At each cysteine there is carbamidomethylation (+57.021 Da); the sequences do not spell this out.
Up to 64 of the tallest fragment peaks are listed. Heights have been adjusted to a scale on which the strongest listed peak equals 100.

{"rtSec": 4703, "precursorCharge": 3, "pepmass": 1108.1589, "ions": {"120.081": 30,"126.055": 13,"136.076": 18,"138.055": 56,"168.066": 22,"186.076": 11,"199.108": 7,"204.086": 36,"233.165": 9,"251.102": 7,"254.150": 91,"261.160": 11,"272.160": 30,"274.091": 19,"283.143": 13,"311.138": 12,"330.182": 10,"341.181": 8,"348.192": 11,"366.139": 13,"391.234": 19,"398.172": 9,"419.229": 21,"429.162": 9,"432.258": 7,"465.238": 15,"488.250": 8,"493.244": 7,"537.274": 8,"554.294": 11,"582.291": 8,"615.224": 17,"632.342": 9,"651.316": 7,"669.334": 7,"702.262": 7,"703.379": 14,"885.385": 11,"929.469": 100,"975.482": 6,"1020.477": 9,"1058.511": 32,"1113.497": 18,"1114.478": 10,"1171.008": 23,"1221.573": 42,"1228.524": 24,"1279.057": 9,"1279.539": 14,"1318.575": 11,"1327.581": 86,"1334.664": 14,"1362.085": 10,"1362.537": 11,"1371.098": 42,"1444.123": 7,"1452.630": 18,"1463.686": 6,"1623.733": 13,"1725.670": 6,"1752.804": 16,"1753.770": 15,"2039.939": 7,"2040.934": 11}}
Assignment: ASLFYSPTN[Deamidated]DADTSVECEIYEPEAAEREK (0.99)
Modifications: deamidation on N9 | Chemical formula: C142H212N34O56S | Theoretical neutral mass: 3321.4507 Da | Mass error: +1.3 ppm | Cleavages seen: 19 of 28 | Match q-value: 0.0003 | Observed mass: 3321.455 Da | Residues whose order the peaks leave open: A1-L3, A11-D12, T13-V15, P22-E23, A25-E26, R27-K29
Annotated peaks: y8 at 929.469, b3-H2O at 254.150, y23++ at 1327.581, y24++ at 1371.098, y10 at 1221.573, y9 at 1058.511, imm F at 120.081, b3 at 272.160, y21++ at 1228.524, y20++ at 1171.008, b4 at 419.229, a4 at 391.234, y25++ at 1452.630, y19++ at 1113.497, imm Y at 136.076, internal PTN[Deamidated]DAD at 615.224, y14 at 1752.804, y8++ at 465.238, y6 at 703.379, y11 at 1334.664, y13 at 1623.733, internal FY-CO at 283.143, internal FY at 311.138, a5 at 554.294, y23-H2O++ at 1318.575, internal LF at 261.160, y17 isotope at 2040.934, internal SLF at 348.192, y24-H2O++ at 1362.085, internal SLF-H2O at 330.182, y17++ at 1020.477, internal PTN[Deamidated]D at 429.162, internal FYS at 398.172, internal LF-CO at 233.165, y5 at 632.342, y22++ at 1279.057, b5 at 582.291, y3 at 432.258, y17 at 2039.939, internal PT at 199.108, internal YS at 251.102, b6-H2O at 651.316, y25-NH3++ at 1444.123, b6 at 669.334, y12 at 1463.686

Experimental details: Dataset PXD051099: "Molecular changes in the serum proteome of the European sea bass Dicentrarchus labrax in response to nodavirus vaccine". Organism(s): Dicentrarchus labrax. The protein sample was treated with trypsin for digestion. MS/MS acquired on Orbitrap Exploris 480.